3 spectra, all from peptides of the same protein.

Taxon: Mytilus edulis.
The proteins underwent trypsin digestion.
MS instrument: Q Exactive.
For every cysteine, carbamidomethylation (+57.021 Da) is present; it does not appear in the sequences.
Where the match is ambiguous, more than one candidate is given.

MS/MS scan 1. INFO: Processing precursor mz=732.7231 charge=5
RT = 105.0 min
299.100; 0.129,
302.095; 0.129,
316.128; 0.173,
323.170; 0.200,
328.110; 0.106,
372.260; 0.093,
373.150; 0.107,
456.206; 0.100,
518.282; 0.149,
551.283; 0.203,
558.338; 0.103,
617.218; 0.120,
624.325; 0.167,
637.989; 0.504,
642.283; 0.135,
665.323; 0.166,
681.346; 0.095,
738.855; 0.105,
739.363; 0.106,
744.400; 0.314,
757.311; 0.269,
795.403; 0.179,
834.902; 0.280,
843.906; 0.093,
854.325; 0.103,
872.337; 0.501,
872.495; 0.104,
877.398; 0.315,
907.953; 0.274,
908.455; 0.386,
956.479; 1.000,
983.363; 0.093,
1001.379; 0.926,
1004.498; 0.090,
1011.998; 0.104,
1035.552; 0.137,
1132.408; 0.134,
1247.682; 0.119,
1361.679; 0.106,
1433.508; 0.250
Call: KPDDWDDEMDGEWEPPQIDNPDYKGEWKPK, probability 99%
Labelled peaks:
m/z 372.260: y3 +KPK
m/z 558.338: y4 +W
m/z 744.400: y6 +GE
m/z 872.495: y7 +K
m/z 1035.552: y8 +Y
m/z 518.282: y8^2+
m/z 624.325: y10^2+ +PD
m/z 1361.679: y11 +N
m/z 681.346: y11^2+
m/z 738.855: y12^2+ +D
m/z 795.403: y13^2+ +I
m/z 907.953: y15^2+ +PQ
m/z 956.479: y16^2+ +P
m/z 637.989: y16^3+
m/z 456.206: b4
m/z 642.283: b5 +W
m/z 757.311: b6 +D
m/z 872.337: b7 +D
m/z 1001.379: b8 +E
m/z 1433.508: b12
m/z 1011.998: y17-18^2+
m/z 323.170: b3-18
m/z 854.325: b7-18
m/z 983.363: b8-18
m/z 302.095: DGE internal
m/z 316.128: EW internal
m/z 328.110: PDD internal
m/z 373.150: GEW internal
m/z 551.283: PPQID internal
m/z 665.323: PPQIDN internal
m/z 739.363: y12^2+ isotope
m/z 908.455: y15^2+ isotope

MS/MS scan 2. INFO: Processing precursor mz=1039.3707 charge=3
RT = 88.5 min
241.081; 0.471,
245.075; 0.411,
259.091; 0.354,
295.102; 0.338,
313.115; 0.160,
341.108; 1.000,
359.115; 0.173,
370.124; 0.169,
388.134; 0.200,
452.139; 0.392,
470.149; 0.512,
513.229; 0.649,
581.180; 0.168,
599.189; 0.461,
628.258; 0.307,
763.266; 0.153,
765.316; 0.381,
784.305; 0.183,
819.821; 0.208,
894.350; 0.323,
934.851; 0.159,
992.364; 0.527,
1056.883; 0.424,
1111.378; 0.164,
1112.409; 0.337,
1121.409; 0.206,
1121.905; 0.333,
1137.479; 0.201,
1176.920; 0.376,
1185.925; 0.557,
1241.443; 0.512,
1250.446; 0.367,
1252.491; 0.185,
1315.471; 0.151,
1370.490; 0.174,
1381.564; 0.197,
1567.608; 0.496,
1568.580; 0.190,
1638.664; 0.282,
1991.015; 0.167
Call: EGGDEEEEEEDDDAGEEDKDEHDHDEL, probability 99%
Labelled peaks:
m/z 513.229: y4
m/z 628.258: y5 +D
m/z 765.316: y6 +H
m/z 894.350: y7 +E
m/z 1137.479: y9 +KD
m/z 1252.491: y10 +D
m/z 1381.564: y11 +E
m/z 1567.608: y13 +GE
m/z 784.305: y13^2+
m/z 1638.664: y14 +A
m/z 819.821: y14^2+
m/z 934.851: y16^2+ +DD
m/z 992.364: y17^2+ +D
m/z 1056.883: y18^2+ +E
m/z 1121.409: y19^2+ +E
m/z 1185.925: y20^2+ +E
m/z 1250.446: y21^2+ +E
m/z 359.115: b4
m/z 1112.409: y19-18^2+
m/z 1176.920: y20-18^2+
m/z 1241.443: y21-18^2+
m/z 1370.490: y23-18^2+
m/z 341.108: b4-18
m/z 470.149: b5-18
m/z 599.189: b6-18
m/z 241.081: EE-18 internal
m/z 245.075: DE internal
m/z 259.091: EE internal
m/z 370.124: EEE-18 internal
m/z 388.134: EEE internal
m/z 1121.905: y19^2+ isotope

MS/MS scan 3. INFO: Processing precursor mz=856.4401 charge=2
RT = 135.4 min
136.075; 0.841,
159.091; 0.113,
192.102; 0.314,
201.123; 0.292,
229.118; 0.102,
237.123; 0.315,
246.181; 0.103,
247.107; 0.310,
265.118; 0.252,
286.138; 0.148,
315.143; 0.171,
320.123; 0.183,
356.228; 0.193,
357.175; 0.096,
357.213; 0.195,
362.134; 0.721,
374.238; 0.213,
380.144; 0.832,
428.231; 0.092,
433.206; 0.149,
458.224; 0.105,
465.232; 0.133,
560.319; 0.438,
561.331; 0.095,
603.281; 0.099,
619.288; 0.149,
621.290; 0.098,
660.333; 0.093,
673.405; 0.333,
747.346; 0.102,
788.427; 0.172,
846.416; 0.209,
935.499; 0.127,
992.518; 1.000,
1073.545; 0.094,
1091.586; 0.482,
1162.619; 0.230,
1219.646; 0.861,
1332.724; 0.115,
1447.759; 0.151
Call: YTDIGAVGFDLWQVK, probability 99%
Labelled peaks:
m/z 246.181: y2 +VK
m/z 374.238: y3 +Q
m/z 560.319: y4 +W
m/z 673.405: y5 +L
m/z 788.427: y6 +D
m/z 935.499: y7 +F
m/z 992.518: y8 +G
m/z 1091.586: y9 +V
m/z 1162.619: y10 +A
m/z 1219.646: y11 +G
m/z 1332.724: y12 +I
m/z 1447.759: y13 +D
m/z 265.118: b2 +YT
m/z 380.144: b3 +D
m/z 621.290: b6 +IGA
m/z 356.228: y3-18
m/z 357.213: y3-17
m/z 247.107: b2-18
m/z 362.134: b3-18
m/z 603.281: b6-18
m/z 237.123: a2
m/z 201.123: DI-28 internal
m/z 229.118: DI internal
m/z 286.138: DIG internal
m/z 315.143: WQ internal
m/z 320.123: GFD internal
m/z 357.175: DIGA internal
m/z 428.231: LWQ internal
m/z 433.206: GFDL internal
m/z 136.075: Imm-Y
m/z 159.091: Imm-W

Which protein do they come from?
Calreticulin (MEDL_18512, A0A8S3R7D4).

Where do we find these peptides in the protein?
KPDDWDDEMDGEWEPPQIDNPDYKGEWKPK (249-278), YTDIGAVGFDLWQVK (308-322), EGGDEEEEEEDDDAGEEDKDEHDHDEL (386-412).

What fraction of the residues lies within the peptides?
They cover 17% of the protein, 72 of its 412 residues.